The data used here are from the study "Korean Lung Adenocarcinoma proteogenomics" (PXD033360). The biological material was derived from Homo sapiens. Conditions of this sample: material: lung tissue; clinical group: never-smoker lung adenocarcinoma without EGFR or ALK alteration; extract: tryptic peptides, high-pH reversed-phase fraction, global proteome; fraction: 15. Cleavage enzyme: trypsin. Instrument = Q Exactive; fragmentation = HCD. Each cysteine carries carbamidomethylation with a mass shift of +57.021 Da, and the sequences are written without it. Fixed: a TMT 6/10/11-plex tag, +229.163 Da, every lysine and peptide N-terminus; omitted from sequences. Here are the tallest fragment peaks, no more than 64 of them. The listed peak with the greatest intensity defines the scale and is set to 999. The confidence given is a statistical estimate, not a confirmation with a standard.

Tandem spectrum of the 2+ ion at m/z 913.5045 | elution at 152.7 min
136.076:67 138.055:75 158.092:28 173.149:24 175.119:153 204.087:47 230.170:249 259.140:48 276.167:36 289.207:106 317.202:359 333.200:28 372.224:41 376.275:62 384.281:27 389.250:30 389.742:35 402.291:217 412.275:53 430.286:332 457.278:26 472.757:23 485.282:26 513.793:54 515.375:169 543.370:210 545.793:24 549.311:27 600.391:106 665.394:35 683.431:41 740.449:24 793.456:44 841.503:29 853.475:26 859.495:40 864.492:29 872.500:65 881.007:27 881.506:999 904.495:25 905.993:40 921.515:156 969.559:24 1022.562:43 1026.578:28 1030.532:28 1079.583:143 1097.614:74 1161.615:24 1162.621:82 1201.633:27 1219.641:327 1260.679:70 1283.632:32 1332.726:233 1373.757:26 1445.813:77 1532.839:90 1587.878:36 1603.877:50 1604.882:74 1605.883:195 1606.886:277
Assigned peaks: y1 +R at 175.12; y2 +T at 276.17; y3 +L at 389.25; y5 +YI at 665.39; y7 +GA at 793.46; y8 +A at 864.49; y9 +G at 921.52; y10 +T at 1022.56; y11 +G at 1079.58; y13 +GM[Oxidation] at 1283.63; b1 +S at 317.20; b2 +I at 430.29; b3 +I at 543.37; b4 +G at 600.39; b11 at 1161.62; y1-NH3 at 158.09; y2-NH3 at 259.14; y3-NH3 at 372.22; y12-CH4SO at 1162.62; y13-CH4SO at 1219.64; y14-CH4SO at 1332.73; y15-CH4SO at 1445.81; b2-H2O at 412.28; b5-CH4SO at 683.43; b6-CH4SO at 740.45; b7-CH4SO at 841.50; b9-CH4SO at 969.56; b10-CH4SO at 1026.58; b11-CH4SO at 1097.61; b12-CH4SO at 1260.68; b13-CH4SO at 1373.76; b14-H2O at 1532.84; a1 at 289.21; a2 at 402.29; a3 at 515.38; parent-CH4SO 2+ at 881.51; parent-H2O 2+ at 904.50; immonium Y at 136.08; intact tag at 230.17
First choice: SIIGM[Oxidation]GTGAGAYILTR
Confidence: 99%
PTMs: oxidation on M5; Molecular formula: C77[13C]4H137N20[15N]O24S; Explained intensity: 78%; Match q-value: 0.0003; Protein: Protein NDRG1 (NDRG1, Q92597); Protein positions: 133-148